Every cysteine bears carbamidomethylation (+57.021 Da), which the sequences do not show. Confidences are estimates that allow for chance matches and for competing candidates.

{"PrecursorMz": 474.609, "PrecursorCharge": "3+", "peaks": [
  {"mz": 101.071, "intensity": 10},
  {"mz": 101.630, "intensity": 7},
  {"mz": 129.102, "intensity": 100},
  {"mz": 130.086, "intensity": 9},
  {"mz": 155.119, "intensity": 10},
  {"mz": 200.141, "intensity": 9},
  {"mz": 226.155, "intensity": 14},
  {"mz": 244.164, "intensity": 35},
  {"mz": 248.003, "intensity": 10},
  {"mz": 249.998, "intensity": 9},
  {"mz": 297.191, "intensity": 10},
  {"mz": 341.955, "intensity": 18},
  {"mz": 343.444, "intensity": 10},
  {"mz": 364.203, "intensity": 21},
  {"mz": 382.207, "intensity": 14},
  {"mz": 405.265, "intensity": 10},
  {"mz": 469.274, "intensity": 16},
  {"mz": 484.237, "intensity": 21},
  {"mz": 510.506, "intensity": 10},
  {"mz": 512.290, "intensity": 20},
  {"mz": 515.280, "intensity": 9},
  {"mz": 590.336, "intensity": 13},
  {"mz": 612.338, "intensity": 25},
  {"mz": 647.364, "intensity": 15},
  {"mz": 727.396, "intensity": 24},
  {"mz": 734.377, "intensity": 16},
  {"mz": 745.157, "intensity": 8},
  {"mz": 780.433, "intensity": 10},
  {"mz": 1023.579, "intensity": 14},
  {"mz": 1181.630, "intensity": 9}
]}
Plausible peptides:
  KAAQPAKPKEEPK (highly likely)
Formula: C63H108N18O19
Monoisotopic mass: 1420.8038 Da
Intensity explained: 68%
From protein: Probable elongation factor 1-gamma 1 (At1g09640, O04487)
Organism: Arabidopsis thaliana
Order not fixed by the main ion series: A3-Q4, P5-K7, P8-E11, P12-K13
Peaks accounted for:
- imm(Q), 101.071
- y1-H2O, 129.102
- y1-NH3, 130.086
- b2, 200.141
- y2-H2O, 226.155
- y2, 244.164
- internal-PAK, 297.191
- y6++, 364.203
- b4-NH3, 382.207
- y4-H2O, 484.237
- y9++, 512.290
- y5-H2O, 612.338
- y12++, 647.364
- y6, 727.396
- y9, 1023.579

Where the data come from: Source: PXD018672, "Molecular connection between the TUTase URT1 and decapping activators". The biological material was derived from Arabidopsis thaliana. The proteins were cleaved with trypsin.